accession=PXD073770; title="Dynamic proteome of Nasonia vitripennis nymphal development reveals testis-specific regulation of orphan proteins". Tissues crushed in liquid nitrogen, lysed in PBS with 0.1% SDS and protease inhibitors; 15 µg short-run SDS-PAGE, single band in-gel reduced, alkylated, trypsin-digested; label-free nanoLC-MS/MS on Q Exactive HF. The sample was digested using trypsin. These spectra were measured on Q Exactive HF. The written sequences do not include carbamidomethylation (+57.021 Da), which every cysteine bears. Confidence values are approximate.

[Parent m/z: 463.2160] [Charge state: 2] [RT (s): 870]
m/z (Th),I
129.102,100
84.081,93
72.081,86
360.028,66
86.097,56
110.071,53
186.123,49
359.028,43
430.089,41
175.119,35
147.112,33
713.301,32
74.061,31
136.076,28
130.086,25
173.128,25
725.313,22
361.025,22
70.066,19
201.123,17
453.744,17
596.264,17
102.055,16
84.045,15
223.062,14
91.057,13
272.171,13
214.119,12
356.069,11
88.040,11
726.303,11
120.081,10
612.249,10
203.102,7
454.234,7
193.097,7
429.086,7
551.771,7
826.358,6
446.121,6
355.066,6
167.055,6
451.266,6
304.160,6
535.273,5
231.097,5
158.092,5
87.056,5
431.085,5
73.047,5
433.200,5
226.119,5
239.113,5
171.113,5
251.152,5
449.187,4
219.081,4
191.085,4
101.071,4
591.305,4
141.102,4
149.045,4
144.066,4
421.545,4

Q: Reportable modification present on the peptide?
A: No, nothing to report.

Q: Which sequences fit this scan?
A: VTEYEER (0.99)

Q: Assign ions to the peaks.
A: imm. V (72.081), imm. T (74.061), imm. E-H2O (84.045), imm. E (102.055), imm. Y (136.076), y1-NH3 (158.092), a2 (173.128), y1 (175.119), b2 (201.123), y2 (304.160), y3 (433.200), y4 (596.264), y5 (725.313), y6 (826.358)

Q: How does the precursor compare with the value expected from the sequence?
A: The calculated m/z equals 463.2167; accordingly, the error equals -1.5 ppm.

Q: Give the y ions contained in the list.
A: y1, y2, y3, y4, y5 and y6.